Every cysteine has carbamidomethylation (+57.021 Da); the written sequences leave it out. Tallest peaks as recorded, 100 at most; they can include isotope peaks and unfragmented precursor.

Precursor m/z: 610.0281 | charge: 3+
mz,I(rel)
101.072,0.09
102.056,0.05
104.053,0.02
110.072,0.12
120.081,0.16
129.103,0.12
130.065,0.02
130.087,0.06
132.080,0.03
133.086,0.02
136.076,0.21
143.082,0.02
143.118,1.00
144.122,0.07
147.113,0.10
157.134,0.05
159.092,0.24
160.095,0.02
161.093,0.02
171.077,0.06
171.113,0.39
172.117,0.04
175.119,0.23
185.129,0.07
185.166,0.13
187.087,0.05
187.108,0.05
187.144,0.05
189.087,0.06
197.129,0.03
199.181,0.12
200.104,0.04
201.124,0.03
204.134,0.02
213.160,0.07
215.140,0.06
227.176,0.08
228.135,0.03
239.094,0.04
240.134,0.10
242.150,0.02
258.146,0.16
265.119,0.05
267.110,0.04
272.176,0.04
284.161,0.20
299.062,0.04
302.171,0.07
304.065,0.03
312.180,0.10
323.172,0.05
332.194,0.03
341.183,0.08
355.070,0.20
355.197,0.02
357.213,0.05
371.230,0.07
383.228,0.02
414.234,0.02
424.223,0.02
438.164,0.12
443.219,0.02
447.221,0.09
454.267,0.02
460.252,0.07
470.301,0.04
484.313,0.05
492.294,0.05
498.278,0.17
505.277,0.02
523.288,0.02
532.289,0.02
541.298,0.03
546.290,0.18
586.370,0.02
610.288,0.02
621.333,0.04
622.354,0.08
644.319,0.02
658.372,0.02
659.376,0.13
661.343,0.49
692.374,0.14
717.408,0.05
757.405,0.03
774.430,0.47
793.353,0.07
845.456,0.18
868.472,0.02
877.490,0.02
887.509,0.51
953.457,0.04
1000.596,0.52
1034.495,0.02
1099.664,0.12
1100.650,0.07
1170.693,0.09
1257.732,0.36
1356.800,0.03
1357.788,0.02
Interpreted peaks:
| m/z | ion |
|---|---|
| 175.119 | y1 |
| 312.180 | y2 |
| 498.278 | y4 |
| 661.343 | y5 |
| 774.430 | y6 |
| 887.509 | y7 |
| 1000.596 | y8 |
| 1099.664 | y9 |
| 1170.693 | y10 |
| 1257.732 | y11 |
| 1356.800 | y12 |
| 171.113 | b2 |
| 258.146 | b3 |
| 658.372 | b7 |
| 644.319 | y5-NH3 |
| 757.405 | y6-NH3 |
| 492.294 | y8-NH3++ |
| 240.134 | b3-H2O |
| 341.183 | b4-H2O |
| 454.267 | b5-H2O |
| 143.118 | a2 |
| 161.093 | int ST-CO |
| 171.077 | int ST-H2O |
| 185.166 | int IV-CO |
| 187.108 | int VS |
| 187.144 | int TI-CO |
| 189.087 | int ST |
| 197.129 | int TI-H2O |
| 199.181 | int IL-CO |
| 213.160 | int IV |
| 215.140 | int TI |
| 227.176 | int IL |
| 284.161 | int STI-H2O |
| 302.171 | int STI |
| 357.213 | int VSAV |
| 371.230 | int IVSA |
| 110.072 | H immonium |
| 136.076 | Y immonium |
| 144.122 | a2 iso1 |
| 172.117 | b2 iso1 |
Putative peptide: AVSTIVSAVILIYSVHR [high, 99%]
Modifications: none | Error: +0.4 ppm | Matched intensity: 66% | Source protein: dolichyl-diphosphooligosaccharide--protein glycotransferase (Tb05.28F8.510, Q57W34) | Location: 48-64 | Organism: Trypanosoma brucei | Observed mass: 1827.062 Da | Residues whose order the peaks leave open: A1-V2, T4-I5, S14-V15

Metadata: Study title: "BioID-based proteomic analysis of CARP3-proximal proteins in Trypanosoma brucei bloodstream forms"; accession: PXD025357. Sampled organism(s): Trypanosoma brucei. Experimental condition: material: cells; time: bloodstream form. The proteins underwent trypsin digestion. The instrument was Q Exactive. Fragment m/z values are singly charged equivalents where a charge could be assigned, and as recorded otherwise.